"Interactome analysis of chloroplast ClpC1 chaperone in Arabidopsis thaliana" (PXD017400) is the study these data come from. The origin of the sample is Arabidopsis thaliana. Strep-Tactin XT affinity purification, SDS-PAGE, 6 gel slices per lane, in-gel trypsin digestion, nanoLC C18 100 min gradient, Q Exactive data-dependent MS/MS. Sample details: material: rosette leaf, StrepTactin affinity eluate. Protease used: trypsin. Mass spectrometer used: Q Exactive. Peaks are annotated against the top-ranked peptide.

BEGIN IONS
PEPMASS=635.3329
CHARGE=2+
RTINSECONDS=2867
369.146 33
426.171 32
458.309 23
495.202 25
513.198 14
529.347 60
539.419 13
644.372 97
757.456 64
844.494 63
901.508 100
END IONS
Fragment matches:
- 458.309: y4
- 529.347: y5
- 644.372: y6
- 757.456: y7
- 844.494: y8
- 901.508: y9
- 426.171: b4
- 495.202: b5-H2O
Sequences that fit:
- [Gln->pyro-Glu]-QAWGSLDALIGR (99%)
Modifications: cyclisation to pyroglutamate on the N-terminus
Matched intensity: 89%
Observed mass: 1268.651 Da